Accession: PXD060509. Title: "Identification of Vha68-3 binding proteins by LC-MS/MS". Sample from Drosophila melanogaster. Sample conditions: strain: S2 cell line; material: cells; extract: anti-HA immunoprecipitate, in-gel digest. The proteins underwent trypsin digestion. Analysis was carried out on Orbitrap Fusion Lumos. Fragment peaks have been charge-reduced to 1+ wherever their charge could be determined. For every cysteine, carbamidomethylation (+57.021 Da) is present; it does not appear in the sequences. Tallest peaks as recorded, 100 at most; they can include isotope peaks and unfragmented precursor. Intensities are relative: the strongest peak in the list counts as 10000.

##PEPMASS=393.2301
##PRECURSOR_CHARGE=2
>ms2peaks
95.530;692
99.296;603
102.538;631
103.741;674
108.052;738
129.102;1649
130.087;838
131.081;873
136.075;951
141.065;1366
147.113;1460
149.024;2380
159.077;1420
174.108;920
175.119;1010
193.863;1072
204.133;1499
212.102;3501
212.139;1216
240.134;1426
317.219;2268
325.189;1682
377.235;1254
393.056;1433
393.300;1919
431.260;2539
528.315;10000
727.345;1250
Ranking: {"GTVPNLGK": "99%"}
PTMs: none
Formula: C34H60N10O11
Monoisotopic mass: 784.4443 Da
Bonds covered: 6 of 7
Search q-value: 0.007
Precursor neutral mass: 784.446 Da
Fragment assignments: 528.315 y5, 212.102 internal PN, 431.260 y4, 317.219 y3, 325.189 internal PNL, 129.102 y1-18, 204.133 y2, 147.113 y1, 240.134 b3-18, 159.077 b2, 141.065 b2-18, 131.081 a2, 130.087 y1-17